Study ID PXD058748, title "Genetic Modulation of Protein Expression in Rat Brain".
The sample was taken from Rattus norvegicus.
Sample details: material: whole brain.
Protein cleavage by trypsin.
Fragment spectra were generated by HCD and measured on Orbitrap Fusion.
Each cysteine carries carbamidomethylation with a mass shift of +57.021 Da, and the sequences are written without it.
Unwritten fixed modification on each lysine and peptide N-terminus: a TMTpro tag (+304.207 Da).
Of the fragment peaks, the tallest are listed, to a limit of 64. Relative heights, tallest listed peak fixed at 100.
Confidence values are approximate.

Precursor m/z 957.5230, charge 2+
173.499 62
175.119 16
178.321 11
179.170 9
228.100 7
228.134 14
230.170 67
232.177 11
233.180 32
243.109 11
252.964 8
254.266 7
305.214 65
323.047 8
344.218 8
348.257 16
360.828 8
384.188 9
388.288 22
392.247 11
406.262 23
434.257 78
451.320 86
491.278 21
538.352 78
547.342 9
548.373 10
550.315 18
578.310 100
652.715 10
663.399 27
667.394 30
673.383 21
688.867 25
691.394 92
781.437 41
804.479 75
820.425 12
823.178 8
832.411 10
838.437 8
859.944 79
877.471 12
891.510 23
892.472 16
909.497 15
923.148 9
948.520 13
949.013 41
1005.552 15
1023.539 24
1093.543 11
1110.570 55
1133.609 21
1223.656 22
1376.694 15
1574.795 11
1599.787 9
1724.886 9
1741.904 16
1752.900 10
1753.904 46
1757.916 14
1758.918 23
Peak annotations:
ion	m/z
y1	451.32
y2	538.35
y3	667.39
y4	781.44
y5	909.50
y6	1023.54
y7	1110.57
y8	1223.66
b1	434.26
b2	491.28
b3	578.31
b4	691.39
b5	804.48
b6	891.51
b7	1005.55
b8	1133.61
b10	1376.69
y5-NH3	892.47
y7-NH3	1093.54
b4-H2O	673.38
a1	406.26
a3	550.32
a4	663.40
p-H2O++	948.52
p-NH3++	949.01
int(NQ)	243.11
tag ion	305.21
Possible peptides: {"EGSILSNQNESK": 0.99}
Formula: C68[13C]14H138N18[15N]4O29
Error: -1.9 ppm
Bond coverage: 11 of 11
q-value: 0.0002
Protein: DNA fragmentation factor subunit alpha (Dffa, A0ABK0LL66)
Species: Rattus norvegicus